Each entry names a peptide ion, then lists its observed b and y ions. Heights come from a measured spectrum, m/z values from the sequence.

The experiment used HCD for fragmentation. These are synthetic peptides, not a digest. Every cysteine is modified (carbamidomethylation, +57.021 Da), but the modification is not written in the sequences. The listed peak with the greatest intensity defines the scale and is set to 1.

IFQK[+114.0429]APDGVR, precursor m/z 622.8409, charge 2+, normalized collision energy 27
175.12, 0.090 = y1
261.16, 0.200 = b2
331.21, 0.270 = y3
389.22, 0.140 = b3
492.76, 0.420 = y8++
543.29, 0.900 = y5
566.30, 0.660 = y9++
614.33, 1.000 = y6
631.36, 0.150 = b4
702.39, 0.270 = b5
856.46, 0.740 = y7
984.52, 0.460 = y8
1070.56, 0.040 = b9
1131.59, 0.050 = y9

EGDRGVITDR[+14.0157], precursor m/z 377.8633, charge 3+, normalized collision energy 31
189.13, 0.480 = y1
203.11, 0.020 = y3++
259.65, 0.020 = y4++
304.16, 0.170 = y2
405.21, 1.000 = y3
415.75, 0.040 = y7++
473.26, 0.030 = y8++
501.77, 0.140 = y9++
515.22, 0.030 = b5
518.29, 0.400 = y4
614.29, 0.070 = b6
674.38, 0.020 = y6

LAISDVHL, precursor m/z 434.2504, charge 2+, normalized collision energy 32
185.13, 0.440 = b2
269.16, 1.000 = y2
342.19, 0.030 = y6++
368.23, 0.290 = y3
483.26, 0.110 = y4
570.29, 0.550 = y5
683.37, 0.420 = y6
736.40, 0.030 = b7
754.41, 0.360 = y7

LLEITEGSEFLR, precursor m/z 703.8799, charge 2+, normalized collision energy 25
175.12, 0.080 = y1
227.18, 0.820 = b2
288.20, 0.050 = y2
356.22, 1.000 = b3
435.27, 0.080 = y3
469.30, 0.180 = b4
469.73, 0.080 = y8++
526.27, 0.030 = y9++
564.31, 0.070 = y4
570.35, 0.090 = b5
590.80, 0.090 = y10++
647.34, 0.050 = y11++
651.35, 0.110 = y5
699.39, 0.050 = b6
708.37, 0.590 = y6
756.41, 0.020 = b7
837.41, 0.380 = y7
938.46, 0.960 = y8
1051.54, 0.400 = y9
1180.58, 0.480 = y10
1293.67, 0.030 = y11

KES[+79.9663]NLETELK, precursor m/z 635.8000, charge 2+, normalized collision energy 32
147.11, 0.825 = y1
258.14, 0.425 = b2
260.20, 1.000 = y2
389.24, 0.150 = y3
490.29, 0.500 = y4
619.33, 0.200 = y5
652.27, 0.075 = b5
732.41, 0.138 = y6
781.31, 0.225 = b6
846.46, 0.338 = y7
1011.40, 0.275 = b8
1013.46, 0.125 = y8
1124.49, 0.163 = b9